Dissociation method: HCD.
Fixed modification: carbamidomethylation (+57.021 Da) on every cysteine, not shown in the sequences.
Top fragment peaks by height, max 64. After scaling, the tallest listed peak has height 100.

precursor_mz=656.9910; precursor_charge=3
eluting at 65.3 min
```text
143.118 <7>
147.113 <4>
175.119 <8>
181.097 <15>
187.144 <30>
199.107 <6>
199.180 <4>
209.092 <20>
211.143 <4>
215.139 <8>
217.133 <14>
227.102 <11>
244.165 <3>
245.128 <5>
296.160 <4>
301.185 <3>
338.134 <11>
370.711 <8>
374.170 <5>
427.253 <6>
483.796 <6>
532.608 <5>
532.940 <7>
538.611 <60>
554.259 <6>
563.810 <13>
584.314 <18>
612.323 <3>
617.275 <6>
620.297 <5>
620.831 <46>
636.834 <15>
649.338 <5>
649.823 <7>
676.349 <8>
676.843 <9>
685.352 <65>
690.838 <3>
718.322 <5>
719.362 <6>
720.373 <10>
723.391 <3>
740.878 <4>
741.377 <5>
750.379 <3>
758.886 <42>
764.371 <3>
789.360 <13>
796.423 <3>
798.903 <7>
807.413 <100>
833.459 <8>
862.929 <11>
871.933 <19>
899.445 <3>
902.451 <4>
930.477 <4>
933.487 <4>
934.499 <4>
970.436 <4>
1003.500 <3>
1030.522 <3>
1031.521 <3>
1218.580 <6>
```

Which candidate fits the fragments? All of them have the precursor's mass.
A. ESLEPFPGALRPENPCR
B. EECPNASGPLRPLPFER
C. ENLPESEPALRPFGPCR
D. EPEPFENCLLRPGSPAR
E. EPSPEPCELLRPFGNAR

Option D: EPEPFENCLLRPGSPAR.

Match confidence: 0.99
Ion assignments:
y1: 175.119
a2: 199.107
b2-18: 209.092
internal PF-28: 217.133
b2: 227.102
internal PF: 245.128
b3-18: 338.134
y7^2+: 370.711
internal EPF: 374.170
y8^2+: 427.253
y9^2+: 483.796
y14^3+: 538.611
y10^2+: 563.810
y6: 584.314
y11-17^2+: 612.323
y11^2+: 620.831
y12-18^2+: 676.349
y12-17^2+: 676.843
y12^2+: 685.352
y7-17: 723.391
y13-17^2+: 750.379
y13^2+: 758.886
y14-17^2+: 798.903
y14^2+: 807.413
y15-18^2+: 862.929
y15^2+: 871.933